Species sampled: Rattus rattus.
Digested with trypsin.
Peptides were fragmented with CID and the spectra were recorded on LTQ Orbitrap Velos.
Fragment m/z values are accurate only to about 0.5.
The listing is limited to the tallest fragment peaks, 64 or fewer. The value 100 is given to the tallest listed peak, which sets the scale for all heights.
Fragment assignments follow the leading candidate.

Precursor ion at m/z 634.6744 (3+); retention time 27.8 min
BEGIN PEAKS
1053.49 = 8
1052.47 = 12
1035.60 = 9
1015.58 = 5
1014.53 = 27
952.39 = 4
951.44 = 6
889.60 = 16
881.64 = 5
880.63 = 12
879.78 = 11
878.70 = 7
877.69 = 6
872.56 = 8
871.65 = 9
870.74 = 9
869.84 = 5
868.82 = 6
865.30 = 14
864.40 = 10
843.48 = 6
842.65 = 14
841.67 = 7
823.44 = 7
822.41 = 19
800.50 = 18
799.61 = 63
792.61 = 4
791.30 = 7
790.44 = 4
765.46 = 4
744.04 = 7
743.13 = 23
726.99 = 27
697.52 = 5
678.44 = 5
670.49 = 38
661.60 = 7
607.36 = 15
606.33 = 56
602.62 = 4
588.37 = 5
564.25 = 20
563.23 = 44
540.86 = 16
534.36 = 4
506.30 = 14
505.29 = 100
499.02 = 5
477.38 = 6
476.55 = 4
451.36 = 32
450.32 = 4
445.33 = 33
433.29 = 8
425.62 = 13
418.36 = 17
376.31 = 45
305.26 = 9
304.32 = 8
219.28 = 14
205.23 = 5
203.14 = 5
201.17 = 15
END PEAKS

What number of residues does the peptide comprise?
Peptide length = 11 residues.

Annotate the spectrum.
y4 563.23, b7++ 670.49, b8++ 726.99, y10++ 743.13, y4 iso1 564.25, y7 822.41, b1 418.36, b4++ 540.86, y9 1052.47, b10++ 864.40, y3-NH3 433.29, y9 iso1 1053.49, y7 iso1 823.44, y8 951.44, y5 678.44, y8 iso1 952.39, y3 450.32, y6 765.46

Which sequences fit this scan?
(itraq8)-LK(itraq8)TEGSDLC(cam)DR (near certain, 99%)